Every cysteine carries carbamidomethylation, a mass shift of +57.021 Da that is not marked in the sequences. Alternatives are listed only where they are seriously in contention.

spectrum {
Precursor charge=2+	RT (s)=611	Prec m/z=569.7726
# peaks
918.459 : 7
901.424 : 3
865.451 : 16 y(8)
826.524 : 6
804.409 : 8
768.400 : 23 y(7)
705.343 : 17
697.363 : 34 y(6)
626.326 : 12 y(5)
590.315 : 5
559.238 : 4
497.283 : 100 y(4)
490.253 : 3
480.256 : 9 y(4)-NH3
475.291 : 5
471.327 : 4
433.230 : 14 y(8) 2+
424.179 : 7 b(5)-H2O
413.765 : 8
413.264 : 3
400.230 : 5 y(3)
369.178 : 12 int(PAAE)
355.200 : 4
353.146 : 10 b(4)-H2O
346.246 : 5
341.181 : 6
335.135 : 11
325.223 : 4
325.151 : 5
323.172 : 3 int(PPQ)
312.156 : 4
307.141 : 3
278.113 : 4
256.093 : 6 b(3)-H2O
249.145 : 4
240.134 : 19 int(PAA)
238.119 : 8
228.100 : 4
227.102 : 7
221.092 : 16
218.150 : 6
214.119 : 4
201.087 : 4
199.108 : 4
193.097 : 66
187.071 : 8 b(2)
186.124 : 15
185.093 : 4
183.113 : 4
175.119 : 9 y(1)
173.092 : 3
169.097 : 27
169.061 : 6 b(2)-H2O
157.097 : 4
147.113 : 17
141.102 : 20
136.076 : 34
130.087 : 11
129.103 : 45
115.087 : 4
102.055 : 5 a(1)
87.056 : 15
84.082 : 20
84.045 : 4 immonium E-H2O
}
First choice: EGSPAAEPPQR, almost certain, 99%
Modified residues: none | Elemental formula: C47H75N15O18 | Error: -9.5 ppm | Share of listed intensity explained: 39% | From protein: Ankyrin 2 (ANK2, A0ABI7Y0V4) | Protein's organism: Felis catus | Measured neutral mass: 1137.531 Da | Order taken from the database: E1-G2, P9-Q10

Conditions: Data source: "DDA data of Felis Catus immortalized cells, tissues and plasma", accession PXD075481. Derived from Felis catus. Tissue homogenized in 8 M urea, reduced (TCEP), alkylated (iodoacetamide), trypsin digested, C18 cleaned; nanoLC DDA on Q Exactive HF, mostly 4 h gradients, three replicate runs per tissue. Sample conditions: material: brain tissue; health: healthy. Digestion was done with trypsin. Data were collected with HCD fragmentation on Q Exactive HF.